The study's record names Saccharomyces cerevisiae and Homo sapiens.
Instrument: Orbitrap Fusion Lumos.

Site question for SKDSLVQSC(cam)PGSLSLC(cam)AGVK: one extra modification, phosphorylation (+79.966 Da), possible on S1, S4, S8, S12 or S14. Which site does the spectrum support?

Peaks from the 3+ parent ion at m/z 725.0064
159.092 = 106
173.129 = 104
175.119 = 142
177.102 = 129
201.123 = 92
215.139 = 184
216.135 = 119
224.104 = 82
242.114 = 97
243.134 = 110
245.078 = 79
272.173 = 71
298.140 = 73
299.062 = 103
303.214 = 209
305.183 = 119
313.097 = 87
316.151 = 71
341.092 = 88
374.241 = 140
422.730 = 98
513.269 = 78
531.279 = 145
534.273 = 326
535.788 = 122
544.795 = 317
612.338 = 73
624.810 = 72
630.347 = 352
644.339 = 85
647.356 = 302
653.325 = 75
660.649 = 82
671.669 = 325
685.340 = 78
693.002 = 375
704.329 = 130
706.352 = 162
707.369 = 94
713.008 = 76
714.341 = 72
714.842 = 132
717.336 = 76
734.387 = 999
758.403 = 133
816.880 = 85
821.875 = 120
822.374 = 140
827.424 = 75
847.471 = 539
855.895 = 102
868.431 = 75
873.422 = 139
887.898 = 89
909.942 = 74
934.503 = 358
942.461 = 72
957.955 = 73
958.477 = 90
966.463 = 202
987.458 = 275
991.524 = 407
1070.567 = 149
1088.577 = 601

Supporting ion data: b5 at 531.279, b7 at 758.403 and y15 2+ at 821.875. Fit: S8, not S4. Ion(s) y9 at 934.503, y10 at 991.524 and y11 at 1088.577: match for S8, no match for S12. Ion(s) y7 at 734.387, y8 at 847.471 and y11 at 1088.577: match for S8, no match for S14. The location is S8: SKDSLVQS(ph)C(cam)PGSLSLC(cam)AGVK.

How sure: very high, 99%
What each peak is: 374.241 [y4], 534.273 [y5], 647.356 [y6], 734.387 [y7], 847.471 [y8], 934.503 [y9], 991.524 [y10], 1088.577 [y11], 544.795 [y11 2+], 624.810 [y12 2+], 821.875 [y15 2+], 216.135 [b2], 531.279 [b5], 630.347 [b6], 758.403 [b7], 1070.567 [y11-H2O], 535.788 [y11-H2O 2+], 513.269 [b5-H2O], 612.338 [b6-H2O], 827.424 [b8-H3PO4], 987.458 [b9-H3PO4], 714.842 [b14-H3PO4 2+], 173.129 [internal-SL-CO], 201.123 [internal-SL], 224.104 [internal-PGS-H2O], 242.114 [internal-PGS], 298.140 [internal-DSL-H2O], 316.151 [internal-DSL], 822.374 [y15 2+ 13C]